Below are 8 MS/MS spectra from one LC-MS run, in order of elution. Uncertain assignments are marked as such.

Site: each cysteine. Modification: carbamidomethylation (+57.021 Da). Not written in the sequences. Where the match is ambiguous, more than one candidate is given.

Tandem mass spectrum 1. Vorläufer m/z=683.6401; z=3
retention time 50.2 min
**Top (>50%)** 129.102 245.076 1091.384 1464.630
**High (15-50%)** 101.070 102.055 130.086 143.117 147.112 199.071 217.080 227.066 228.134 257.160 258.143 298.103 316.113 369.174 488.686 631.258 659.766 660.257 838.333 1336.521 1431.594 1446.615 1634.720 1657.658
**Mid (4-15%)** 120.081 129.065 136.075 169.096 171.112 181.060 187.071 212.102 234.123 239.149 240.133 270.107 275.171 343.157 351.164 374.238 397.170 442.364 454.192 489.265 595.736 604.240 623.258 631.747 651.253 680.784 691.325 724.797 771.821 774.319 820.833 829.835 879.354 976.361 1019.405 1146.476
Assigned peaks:
mz,ion
147.11,y1 +K
275.17,y2 +Q
374.24,y3 +V
489.27,y4 +D
691.33,y6 +SD
1464.63,y13
1634.72,y15 +GI
245.08,b2 +ED
316.11,b3 +A
129.10,y1-H2O
130.09,y1-NH3
257.16,y2-H2O
258.14,y2-NH3
1446.62,y13-H2O
227.07,b2-H2O
298.10,b3-H2O
397.17,b4-H2O
454.19,b5-H2O
1657.66,b16-H2O
102.06,a1
217.08,a2
143.12,int. AV-CO
169.10,int. PA
171.11,int. AV
187.07,int. DA
212.10,int. NP
228.13,int. NL
343.16,int. DVQ
101.07,imm Q
Suggested sequence: EDAVGIPAENPNLSDDVQK with a calcium ion in place of two protons (+37.947 Da); the site is not settled, 0.90
Precursor neutral mass: 2047.898 Da

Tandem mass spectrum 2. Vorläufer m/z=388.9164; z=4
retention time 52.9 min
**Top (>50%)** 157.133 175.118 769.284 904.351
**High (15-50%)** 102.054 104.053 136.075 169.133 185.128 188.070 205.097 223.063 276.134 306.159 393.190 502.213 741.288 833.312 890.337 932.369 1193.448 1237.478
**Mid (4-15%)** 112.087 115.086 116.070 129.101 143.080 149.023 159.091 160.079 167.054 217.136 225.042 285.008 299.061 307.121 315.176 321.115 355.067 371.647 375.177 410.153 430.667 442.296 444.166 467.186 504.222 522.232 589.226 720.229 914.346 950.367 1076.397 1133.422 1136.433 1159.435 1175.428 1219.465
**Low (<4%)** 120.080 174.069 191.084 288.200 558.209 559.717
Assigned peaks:
mz,ion
175.12,y1 +R
306.16,y2 +M
393.19,y3 +S
522.23,y4 +E
1136.43,y9
1237.48,y10 +T
185.13,b2 +AL
769.28,b7
375.18,y3-H2O
504.22,y4-H2O
559.72,y9-H2O(2+)
1219.47,y10-H2O
157.13,a2
741.29,a7
102.05,imm E
104.05,imm M
112.09,imm R-NH3
136.08,imm Y
Suggested sequence: ALMTGEQYVESMR with a calcium ion in place of two protons (+37.947 Da); the site is not settled, 0.90
Precursor neutral mass: 1551.636 Da

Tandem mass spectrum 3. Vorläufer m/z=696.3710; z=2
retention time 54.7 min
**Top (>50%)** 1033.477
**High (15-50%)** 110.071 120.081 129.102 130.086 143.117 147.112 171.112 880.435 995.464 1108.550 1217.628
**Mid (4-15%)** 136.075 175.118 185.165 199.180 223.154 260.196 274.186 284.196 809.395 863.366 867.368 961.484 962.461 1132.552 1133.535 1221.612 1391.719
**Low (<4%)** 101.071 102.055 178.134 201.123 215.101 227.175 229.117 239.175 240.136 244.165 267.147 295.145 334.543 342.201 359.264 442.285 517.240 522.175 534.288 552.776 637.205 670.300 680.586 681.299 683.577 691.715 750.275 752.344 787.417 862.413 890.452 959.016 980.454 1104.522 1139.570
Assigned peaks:
mz,ion
147.11,y1 +K
260.20,y2 +I
359.26,y3 +V
809.40,y7
880.44,y8 +A
995.46,y9 +D
1108.55,y10 +L
171.11,b2 +AV
284.20,b3 +L
1033.48,b10
1132.55,b11 +V
129.10,y1-H2O
130.09,y1-NH3
143.12,a2
199.18,int. LL-CO
201.12,int. LD-CO
215.10,int. DV
227.18,int. LL
229.12,int. LD
342.20,int. LLD
Suggested sequence: AVLLDAPSEDVIK, carrying a sodium ion in place of a proton (+21.982 Da) at an undetermined site, 0.90
Precursor neutral mass: 1390.727 Da

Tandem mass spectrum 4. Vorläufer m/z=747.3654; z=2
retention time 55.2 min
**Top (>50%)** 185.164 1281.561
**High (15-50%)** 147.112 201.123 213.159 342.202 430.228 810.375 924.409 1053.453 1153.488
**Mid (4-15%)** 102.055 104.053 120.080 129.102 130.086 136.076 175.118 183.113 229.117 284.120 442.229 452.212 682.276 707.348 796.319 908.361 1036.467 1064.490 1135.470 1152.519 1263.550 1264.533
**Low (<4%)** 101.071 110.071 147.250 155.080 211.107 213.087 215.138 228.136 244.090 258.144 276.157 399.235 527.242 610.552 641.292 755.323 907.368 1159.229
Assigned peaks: no assignments
Suggested sequence: not identified
Precursor neutral mass: 1492.716 Da

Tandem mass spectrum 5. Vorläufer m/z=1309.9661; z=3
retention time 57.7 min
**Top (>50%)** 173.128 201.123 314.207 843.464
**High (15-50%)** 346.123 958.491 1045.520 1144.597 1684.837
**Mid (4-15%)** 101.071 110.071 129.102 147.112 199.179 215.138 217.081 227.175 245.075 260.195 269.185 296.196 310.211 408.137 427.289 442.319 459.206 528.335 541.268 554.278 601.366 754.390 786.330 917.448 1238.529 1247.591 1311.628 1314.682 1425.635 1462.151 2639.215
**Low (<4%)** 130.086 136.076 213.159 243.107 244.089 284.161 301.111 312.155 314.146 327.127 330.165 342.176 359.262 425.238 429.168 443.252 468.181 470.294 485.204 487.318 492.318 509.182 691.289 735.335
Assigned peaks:
mz,ion
147.11,y1 +K
260.20,y2 +I
359.26,y3 +V
487.32,y4 +Q
601.37,y5 +N
843.46,y8 +GNA
958.49,y9 +N(+0.98)
1045.52,y10 +S
1144.60,y11 +V
1314.68,y13 +AV
1684.84,y17
1247.59,y25(2+)
1311.63,y27(2+) +GA
201.12,b2 +TV
314.21,b3 +L
427.29,b4 +L
528.34,b5 +T
129.10,y1-H2O
130.09,y1-NH3
470.29,y4-NH3
296.20,b3-H2O
754.39,b7-H2O
917.45,b8-H2O
173.13,a2
199.18,int. LL-CO
213.16,int. VL
215.14,int. LT
217.08,int. TD
227.18,int. LL
243.11,int. NQ
244.09,int. QD
245.08,int. DE
301.11,int. GQD
312.16,int. LTD-H2O
314.15,int. ANQ
330.17,int. LTD
342.18,int. NQV
346.12,int. TDE
408.14,int. DEY
459.21,int. LTDE
509.18,int. TDEY
101.07,imm Q
110.07,imm H
136.08,imm Y
Suggested sequence: TVLLTDEYAGQDGASQSLADAHPSADAVVSN(+0.98)GNANQVIK, 0.90
Monoisotopic mass: 3926.8770 Da; Precursor neutral mass: 3926.876 Da

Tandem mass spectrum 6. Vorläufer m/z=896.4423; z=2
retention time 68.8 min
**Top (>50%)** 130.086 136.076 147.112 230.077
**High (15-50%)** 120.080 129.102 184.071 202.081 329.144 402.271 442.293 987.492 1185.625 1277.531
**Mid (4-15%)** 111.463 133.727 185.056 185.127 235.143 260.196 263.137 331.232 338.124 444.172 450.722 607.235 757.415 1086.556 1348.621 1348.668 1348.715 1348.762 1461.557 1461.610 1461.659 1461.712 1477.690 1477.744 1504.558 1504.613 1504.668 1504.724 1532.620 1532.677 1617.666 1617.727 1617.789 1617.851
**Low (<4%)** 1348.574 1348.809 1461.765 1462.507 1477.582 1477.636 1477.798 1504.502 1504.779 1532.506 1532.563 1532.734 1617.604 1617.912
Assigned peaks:
mz,ion
147.11,y1 +K
260.20,y2 +L
331.23,y3 +A
402.27,y4 +A
1348.72,y12
230.08,b2 +ND
329.14,b3 +V
444.17,b4 +D
607.24,b5 +Y
1277.53,b11
1461.66,b13 +IA
1532.68,b14 +A
129.10,y1-H2O
130.09,y1-NH3
202.08,a2
185.13,int. IA
235.14,int. YV-CO
263.14,int. YV
136.08,imm Y
Suggested sequence: NDVDYVVTEYGIAALK plus a sodium ion in place of a proton (+21.982 Da), site not determined, 0.90
Precursor neutral mass: 1790.870 Da

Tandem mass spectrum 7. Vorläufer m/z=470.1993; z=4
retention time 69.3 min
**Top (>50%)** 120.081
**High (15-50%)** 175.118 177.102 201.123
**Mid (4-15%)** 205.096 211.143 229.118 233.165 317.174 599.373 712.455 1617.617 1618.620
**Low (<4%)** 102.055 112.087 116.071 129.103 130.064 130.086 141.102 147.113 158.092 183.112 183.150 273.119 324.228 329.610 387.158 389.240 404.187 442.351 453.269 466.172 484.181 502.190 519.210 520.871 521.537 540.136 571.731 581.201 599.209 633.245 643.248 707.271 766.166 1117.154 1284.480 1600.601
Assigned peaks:
mz,ion
175.12,y1 +R
404.19,y3 +ND
519.21,y4 +D
1284.48,y10
707.27,y11(2+) +E
1617.62,y13 +GF
158.09,y1-NH3
273.12,y2-NH3
387.16,y3-NH3
502.19,y4-NH3
1600.60,y13-NH3
233.17,a2
177.10,int. GF-CO
205.10,int. GF
581.20,int. NE(+37.95)WL
102.06,imm E
112.09,imm R-NH3
120.08,imm F
1618.62,y13 13C
Suggested sequence: FIGFEANEWLNDNDR with a calcium ion in place of two protons (+37.947 Da); the site is not settled, 0.40
Precursor neutral mass: 1876.768 Da

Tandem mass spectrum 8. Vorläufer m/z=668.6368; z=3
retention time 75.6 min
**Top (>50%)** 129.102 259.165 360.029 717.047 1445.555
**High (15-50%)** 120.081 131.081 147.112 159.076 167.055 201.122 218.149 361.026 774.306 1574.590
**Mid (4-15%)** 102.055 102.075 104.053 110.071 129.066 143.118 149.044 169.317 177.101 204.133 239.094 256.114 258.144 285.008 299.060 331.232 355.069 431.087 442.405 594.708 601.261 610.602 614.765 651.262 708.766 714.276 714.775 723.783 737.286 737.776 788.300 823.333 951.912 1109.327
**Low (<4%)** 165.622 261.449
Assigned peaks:
mz,ion
147.11,y1 +K
218.15,y2 +A
331.23,y3 +L
159.08,b2 +TG
258.14,b3 +V
1445.56,b13
1574.59,b14 +E
129.10,y1-H2O
201.12,y2-NH3
131.08,a2
102.06,imm E
104.05,imm M
Suggested sequence: TGVEDIVTQMSMDEVLAK plus a calcium ion in place of two protons (+37.947 Da), site not determined, 0.40
Precursor neutral mass: 2002.889 Da

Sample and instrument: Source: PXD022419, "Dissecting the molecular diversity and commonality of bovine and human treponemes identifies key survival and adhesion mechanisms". The sample: material: cell pellet. Digestion was done with trypsin. The instrument used was Q Exactive.